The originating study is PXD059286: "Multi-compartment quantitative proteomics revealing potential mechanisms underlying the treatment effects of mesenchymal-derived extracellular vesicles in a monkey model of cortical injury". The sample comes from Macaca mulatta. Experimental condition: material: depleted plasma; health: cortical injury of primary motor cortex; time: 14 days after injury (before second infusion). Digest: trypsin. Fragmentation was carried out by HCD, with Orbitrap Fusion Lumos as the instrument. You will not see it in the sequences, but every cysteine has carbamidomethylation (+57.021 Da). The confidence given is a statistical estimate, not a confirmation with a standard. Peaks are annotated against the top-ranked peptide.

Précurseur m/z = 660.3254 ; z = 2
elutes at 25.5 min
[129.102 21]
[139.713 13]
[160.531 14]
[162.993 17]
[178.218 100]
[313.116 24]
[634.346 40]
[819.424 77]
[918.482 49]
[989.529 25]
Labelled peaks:
129.102,y1-H2O
313.116,b4-H2O
634.346,y6
819.424,y8
918.482,y9
989.529,y10
Candidate peptides: {"ADGSAVNAGVETTK": 0.90}
Molecular formula: C53H90N16O23
Calculated monoisotopic mass: 1318.6365 Da
Error: -0.2 ppm
Matched intensity: 62%
Bonds covered: 4 of 13
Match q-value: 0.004
Order not shown by the fragments: A1-S4, N7-A8, G9-K14